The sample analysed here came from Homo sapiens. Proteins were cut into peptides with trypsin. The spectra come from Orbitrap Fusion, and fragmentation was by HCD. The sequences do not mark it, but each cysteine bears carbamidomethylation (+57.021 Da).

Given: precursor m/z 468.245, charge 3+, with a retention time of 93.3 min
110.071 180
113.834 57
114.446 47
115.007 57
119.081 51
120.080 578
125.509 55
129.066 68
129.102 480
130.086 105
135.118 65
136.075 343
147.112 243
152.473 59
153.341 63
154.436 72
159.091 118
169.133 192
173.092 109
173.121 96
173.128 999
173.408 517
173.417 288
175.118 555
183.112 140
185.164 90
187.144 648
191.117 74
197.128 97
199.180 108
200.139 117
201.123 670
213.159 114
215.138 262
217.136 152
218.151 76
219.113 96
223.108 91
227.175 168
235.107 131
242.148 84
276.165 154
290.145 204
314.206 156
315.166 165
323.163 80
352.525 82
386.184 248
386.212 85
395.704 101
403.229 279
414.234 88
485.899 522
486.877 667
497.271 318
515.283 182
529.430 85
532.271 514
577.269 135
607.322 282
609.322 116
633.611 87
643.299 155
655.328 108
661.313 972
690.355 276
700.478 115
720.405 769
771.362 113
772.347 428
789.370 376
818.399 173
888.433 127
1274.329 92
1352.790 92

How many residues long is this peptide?
12 amino acid residues.

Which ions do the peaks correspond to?
a2 (173.13) | y1 (175.12) | b2-H2O (183.11) | b2 (201.12) | y2 (290.15) | b3 (314.21) | internal LSN (315.17) | y6-H2O++ (386.18) | y3 (403.23) | internal VLSN (414.23) | b5-H2O (497.27) | b5 (515.28) | y4 (532.27) | y5-H2O (643.30) | y5 (661.31) | y6-H2O (771.36) | y6-NH3 (772.35) | y6 (789.37) | y7 (888.43)

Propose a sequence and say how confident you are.
1. TVLSNVQEELDR - 99%

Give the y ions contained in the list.
y1, y2, y3, y4, y5, y6 and y7.